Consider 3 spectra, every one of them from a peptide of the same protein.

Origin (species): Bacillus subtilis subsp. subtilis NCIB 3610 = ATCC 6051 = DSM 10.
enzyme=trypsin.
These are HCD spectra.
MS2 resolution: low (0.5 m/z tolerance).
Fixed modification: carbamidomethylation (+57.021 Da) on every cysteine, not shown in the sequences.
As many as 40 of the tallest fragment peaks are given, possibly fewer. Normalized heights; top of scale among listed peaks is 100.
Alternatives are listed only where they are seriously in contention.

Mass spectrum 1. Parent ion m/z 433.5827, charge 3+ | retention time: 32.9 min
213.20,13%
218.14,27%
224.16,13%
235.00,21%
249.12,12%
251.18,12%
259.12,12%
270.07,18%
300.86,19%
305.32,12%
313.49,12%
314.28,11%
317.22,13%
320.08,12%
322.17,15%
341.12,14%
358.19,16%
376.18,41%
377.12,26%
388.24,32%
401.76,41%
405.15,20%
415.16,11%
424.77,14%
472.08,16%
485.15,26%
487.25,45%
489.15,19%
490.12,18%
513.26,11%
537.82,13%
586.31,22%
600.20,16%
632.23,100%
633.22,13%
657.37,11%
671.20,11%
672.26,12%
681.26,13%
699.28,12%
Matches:
#1 VIGQDEAVVAVAK: 99%
Ions assigned:
213.20,13% [b2]
218.14,27% [y2]
224.16,13% [?]
235.00,21% [?]
249.12,12% [?]
251.18,12% [?]
259.12,12% [?]
270.07,18% [b3]
300.86,19% [?]
305.32,12% [?]
313.49,12% [?]
314.28,11% [?]
317.22,13% [y3]
320.08,12% [?]
322.17,15% [?]
341.12,14% [?]
358.19,16% [?]
376.18,41% [?]
377.12,26% [?]
388.24,32% [y4]
401.76,41% [?]
405.15,20% [?]
415.16,11% [?]
424.77,14% [?]
472.08,16% [?]
485.15,26% [?]
487.25,45% [y5]
489.15,19% [?]
490.12,18% [?]
513.26,11% [b5]
537.82,13% [?]
586.31,22% [y6]
600.20,16% [y12²⁺]
632.23,100% [?]
633.22,13% [?]
657.37,11% [y7]
671.20,11% [?]
672.26,12% [?]
681.26,13% [?]
699.28,12% [?]

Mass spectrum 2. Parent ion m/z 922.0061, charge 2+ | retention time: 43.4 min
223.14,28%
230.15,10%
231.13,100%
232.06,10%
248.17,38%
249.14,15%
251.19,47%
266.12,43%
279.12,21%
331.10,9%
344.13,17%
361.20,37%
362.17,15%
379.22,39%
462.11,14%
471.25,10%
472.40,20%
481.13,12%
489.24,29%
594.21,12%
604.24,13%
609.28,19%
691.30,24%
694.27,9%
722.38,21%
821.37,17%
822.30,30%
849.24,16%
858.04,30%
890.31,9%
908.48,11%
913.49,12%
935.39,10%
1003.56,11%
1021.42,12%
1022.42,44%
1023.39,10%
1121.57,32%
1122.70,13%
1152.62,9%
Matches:
#1 KHLTEIVSLMSDQLTK: 99%
Ions assigned:
223.14,28% [?]
230.15,10% [y2-H2O]
231.13,100% [y2-NH3]
232.06,10% [?]
248.17,38% [y2]
249.14,15% [?]
251.19,47% [?]
266.12,43% [b2]
279.12,21% [?]
331.10,9% [?]
344.13,17% [y3-NH3]
361.20,37% [y3]
362.17,15% [?]
379.22,39% [b3]
462.11,14% [?]
471.25,10% [y4-H2O]
472.40,20% [?]
481.13,12% [?]
489.24,29% [y4]
594.21,12% [?]
604.24,13% [y5]
609.28,19% [b5]
691.30,24% [y6]
694.27,9% [?]
722.38,21% [b6]
821.37,17% [b7]
822.30,30% [y7]
849.24,16% [?]
858.04,30% [y15²⁺]
890.31,9% [?]
908.48,11% [b8]
913.49,12% [?]
935.39,10% [y8]
1003.56,11% [b9-H2O]
1021.42,12% [b9]
1022.42,44% [y9]
1023.39,10% [y9 isotope]
1121.57,32% [y10]
1122.70,13% [y10 isotope]
1152.62,9% [b10]

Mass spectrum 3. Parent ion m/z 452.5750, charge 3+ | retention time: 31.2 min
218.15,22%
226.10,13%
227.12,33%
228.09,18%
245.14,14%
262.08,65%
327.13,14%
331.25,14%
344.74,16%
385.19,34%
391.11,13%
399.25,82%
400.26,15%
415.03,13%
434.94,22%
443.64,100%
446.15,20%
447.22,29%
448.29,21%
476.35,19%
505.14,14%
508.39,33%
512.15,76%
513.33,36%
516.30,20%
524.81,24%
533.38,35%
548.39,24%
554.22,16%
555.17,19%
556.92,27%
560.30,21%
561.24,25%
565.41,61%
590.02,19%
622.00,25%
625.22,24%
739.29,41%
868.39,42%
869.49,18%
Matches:
#1 LLNM[Oxidation]ENILHSR: 99%
Ions assigned:
218.15,22% [?]
226.10,13% [?]
227.12,33% [b2]
228.09,18% [?]
245.14,14% [?]
262.08,65% [y2]
327.13,14% [?]
331.25,14% [?]
344.74,16% [?]
385.19,34% [?]
391.11,13% [?]
399.25,82% [y3]
400.26,15% [y3 isotope]
415.03,13% [y10³⁺]
434.94,22% [y7²⁺]
443.64,100% [?]
446.15,20% [?]
447.22,29% [?]
448.29,21% [?]
476.35,19% [?]
505.14,14% [?]
508.39,33% [y8²⁺]
512.15,76% [y4]
513.33,36% [?]
516.30,20% [?]
524.81,24% [?]
533.38,35% [?]
548.39,24% [?]
554.22,16% [?]
555.17,19% [?]
556.92,27% [?]
560.30,21% [?]
561.24,25% [?]
565.41,61% [y9²⁺]
590.02,19% [?]
622.00,25% [y10²⁺]
625.22,24% [y5]
739.29,41% [y6]
868.39,42% [y7]
869.49,18% [y7 isotope]

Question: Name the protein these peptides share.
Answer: Negative regulator of genetic competence ClpC/MecB (clpC, P37571).

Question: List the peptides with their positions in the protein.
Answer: LLNMENILHSR (499-509), VIGQDEAVVAVAK (510-522), KHLTEIVSLMSDQLTK (717-732).

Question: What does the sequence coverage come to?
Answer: 5% of the protein: 40 of 810 residues.